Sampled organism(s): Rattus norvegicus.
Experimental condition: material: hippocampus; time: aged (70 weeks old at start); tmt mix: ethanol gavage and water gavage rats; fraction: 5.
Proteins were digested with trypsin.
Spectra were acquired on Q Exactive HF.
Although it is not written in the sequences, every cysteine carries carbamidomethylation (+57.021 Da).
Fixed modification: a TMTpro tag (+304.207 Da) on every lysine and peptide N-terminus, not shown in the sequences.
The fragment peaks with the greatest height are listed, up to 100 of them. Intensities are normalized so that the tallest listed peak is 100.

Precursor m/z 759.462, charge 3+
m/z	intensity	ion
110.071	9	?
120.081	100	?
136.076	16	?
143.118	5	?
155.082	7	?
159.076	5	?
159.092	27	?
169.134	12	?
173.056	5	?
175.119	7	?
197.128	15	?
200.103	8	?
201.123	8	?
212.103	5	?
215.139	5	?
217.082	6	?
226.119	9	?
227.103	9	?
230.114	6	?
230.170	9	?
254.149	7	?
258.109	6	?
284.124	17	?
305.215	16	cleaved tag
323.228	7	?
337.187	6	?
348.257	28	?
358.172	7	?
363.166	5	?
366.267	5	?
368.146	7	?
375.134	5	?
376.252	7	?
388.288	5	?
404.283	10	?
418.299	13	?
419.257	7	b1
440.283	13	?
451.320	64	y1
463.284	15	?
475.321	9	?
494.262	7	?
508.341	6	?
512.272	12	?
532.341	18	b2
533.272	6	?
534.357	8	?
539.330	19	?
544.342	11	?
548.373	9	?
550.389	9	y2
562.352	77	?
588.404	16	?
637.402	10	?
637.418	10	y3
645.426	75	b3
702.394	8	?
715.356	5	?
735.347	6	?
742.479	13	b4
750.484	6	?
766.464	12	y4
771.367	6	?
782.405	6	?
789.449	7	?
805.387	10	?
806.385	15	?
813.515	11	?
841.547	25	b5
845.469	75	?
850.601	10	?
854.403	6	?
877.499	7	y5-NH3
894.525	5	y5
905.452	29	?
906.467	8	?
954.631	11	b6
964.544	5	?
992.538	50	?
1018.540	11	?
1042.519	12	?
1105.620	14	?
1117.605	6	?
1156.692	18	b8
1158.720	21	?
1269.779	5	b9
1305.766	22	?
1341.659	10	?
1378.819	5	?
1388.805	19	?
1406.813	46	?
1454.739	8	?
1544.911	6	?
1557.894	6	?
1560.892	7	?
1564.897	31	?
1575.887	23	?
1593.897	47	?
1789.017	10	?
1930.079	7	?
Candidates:
1. NIIPVLSDILQESVK - 99%
Mods: only the fixed ones
Elemental formula: C91[13C]14H180N20[15N]4O30
Theoretical neutral mass: 2275.3648 Da
Bonds covered: 13 of 14
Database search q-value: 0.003
From protein: V-type proton ATPase subunit H (Atp6v1h, A0A8I5ZWI2)
Location: 264-278
Species: Rattus norvegicus
Measured neutral mass: 2275.364 Da
Order not fixed by the main ion series: S7-D8